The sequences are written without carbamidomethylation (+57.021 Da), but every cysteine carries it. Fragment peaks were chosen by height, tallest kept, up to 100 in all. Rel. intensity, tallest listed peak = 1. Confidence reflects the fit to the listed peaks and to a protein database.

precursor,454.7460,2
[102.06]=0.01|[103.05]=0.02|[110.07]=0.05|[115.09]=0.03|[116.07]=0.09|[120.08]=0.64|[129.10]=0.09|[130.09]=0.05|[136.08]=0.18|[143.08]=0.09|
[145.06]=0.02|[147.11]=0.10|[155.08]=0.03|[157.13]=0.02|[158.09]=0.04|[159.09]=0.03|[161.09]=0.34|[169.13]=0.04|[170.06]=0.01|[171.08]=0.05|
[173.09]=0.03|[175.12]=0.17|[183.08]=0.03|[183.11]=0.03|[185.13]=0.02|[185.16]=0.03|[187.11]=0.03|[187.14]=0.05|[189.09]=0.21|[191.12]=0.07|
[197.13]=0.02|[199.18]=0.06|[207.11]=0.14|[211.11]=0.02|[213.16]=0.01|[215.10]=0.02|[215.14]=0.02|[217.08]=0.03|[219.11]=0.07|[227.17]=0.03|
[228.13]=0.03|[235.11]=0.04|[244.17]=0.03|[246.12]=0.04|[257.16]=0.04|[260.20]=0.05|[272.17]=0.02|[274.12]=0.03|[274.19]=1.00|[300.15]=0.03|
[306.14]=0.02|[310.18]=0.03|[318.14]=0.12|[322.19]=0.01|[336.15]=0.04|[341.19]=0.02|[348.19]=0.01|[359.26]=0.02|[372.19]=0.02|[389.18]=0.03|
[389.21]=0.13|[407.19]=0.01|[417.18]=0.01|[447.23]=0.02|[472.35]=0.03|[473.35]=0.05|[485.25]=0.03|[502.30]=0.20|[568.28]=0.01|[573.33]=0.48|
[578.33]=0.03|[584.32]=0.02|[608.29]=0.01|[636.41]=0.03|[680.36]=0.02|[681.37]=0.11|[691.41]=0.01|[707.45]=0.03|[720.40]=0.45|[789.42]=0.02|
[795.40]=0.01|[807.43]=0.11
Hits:
1. TSFAIDVR (firm)
Modifications: none
Theoretical neutral mass: 907.4763 Da
Precursor error: +1.2 ppm
Bonds covered: 7 of 7
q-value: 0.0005
Observed mass: 907.477 Da
Ion assignments: 120.08 immonium F; 157.13 int(AI-CO); 158.09 y1-NH3; 161.09 a2; 171.08 b2-H2O; 175.12 y1; 185.13 int(AI); 187.11 int(DV-CO); 189.09 b2; 191.12 int(FA-CO); 207.11 int(SF-CO); 215.10 int(DV); 219.11 int(FA); 235.11 int(SF); 257.16 y2-NH3; 274.19 y2; 300.15 int(AID); 306.14 int(SFA); 318.14 b3-H2O; 336.15 b3; 372.19 y3-NH3; 389.18 b4-H2O; 389.21 y3; 407.19 b4; 447.23 int(FAID); 502.30 y4; 573.33 y5; 720.40 y6; 789.42 y7-H2O; 807.43 y7

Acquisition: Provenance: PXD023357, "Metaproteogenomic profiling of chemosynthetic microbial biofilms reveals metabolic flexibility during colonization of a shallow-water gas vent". Sample details: organism: microbial mat metagenome (Epsilon- and Gammaproteobacteria); material: filamentous microbial biofilm; setting: shallow-water marine gas vent, about 3 m depth; extract: total protein, Laemmli buffer and urea, in-gel trypsin digest; method: label-free nanoLC-MS/MS, C18, Q Exactive HF, data-dependent acquisition. enzyme=trypsin.